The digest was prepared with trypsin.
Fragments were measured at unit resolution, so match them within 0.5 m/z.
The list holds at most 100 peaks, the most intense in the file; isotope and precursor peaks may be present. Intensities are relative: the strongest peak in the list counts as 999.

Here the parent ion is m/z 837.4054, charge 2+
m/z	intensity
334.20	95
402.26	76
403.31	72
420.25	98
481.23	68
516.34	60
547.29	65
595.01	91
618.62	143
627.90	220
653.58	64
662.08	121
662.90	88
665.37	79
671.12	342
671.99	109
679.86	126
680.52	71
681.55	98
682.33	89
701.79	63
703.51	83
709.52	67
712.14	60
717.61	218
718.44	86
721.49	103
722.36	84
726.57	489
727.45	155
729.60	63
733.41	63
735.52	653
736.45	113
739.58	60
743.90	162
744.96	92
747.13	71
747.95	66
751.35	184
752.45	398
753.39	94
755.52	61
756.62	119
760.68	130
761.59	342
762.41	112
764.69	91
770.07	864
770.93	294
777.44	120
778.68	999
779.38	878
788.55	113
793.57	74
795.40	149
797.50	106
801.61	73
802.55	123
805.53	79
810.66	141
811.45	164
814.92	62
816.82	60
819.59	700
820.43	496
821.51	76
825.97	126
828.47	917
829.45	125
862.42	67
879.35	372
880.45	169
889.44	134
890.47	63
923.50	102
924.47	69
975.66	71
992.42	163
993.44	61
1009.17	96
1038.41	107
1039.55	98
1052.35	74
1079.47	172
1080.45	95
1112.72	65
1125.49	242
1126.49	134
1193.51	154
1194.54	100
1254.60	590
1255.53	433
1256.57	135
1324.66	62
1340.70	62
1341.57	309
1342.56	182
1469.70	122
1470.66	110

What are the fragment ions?
420.25 is y4 | 751.35 is y7 | 879.35 is y8 | 992.42 is y9 | 1079.47 is y10 | 1193.51 is y11 | 1340.70 is y12 | 752.45 is y13²⁺ | 334.20 is b3 | 481.23 is b4 | 795.40 is b7 | 923.50 is b8 | 1038.41 is b9 | 1125.49 is b10 | 1254.60 is b11 | 627.90 is b11²⁺ | 1341.57 is b12 | 1469.70 is b13 | 735.52 is b13²⁺ | 402.26 is y4-H2O | 862.42 is y8-NH3 | 665.37 is b6-NH3 | 777.44 is b7-H2O | 1324.66 is b12-NH3 | 671.12 is y12²⁺ or b12²⁺ | 828.47 is parent-H2O²⁺ | 880.45 is y8 iso1 | 924.47 is b8 iso1 | 993.44 is y9 iso1 | 1080.45 is y10 iso1 | 1126.49 is b10 iso1 | 1194.54 is y11 iso1 | 1255.53 is b11 iso1 | 1342.56 is b12 iso1 | 1470.66 is b13 iso1

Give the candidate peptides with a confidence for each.
GLYFNSLKDSESQSV, probability 0.99

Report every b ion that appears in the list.
b3, b4, b7, b8, b9, b10, b11, b12 and b13.

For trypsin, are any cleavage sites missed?
1: after K8.

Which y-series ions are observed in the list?
y4, y7, y8, y9, y10, y11, y12 and y13.

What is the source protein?
28S ribosomal protein S34, mitochondrial (CGI_10025756, K1RJH1), residues 161 to 175; the same sequence is also encoded elsewhere (other genes: 1).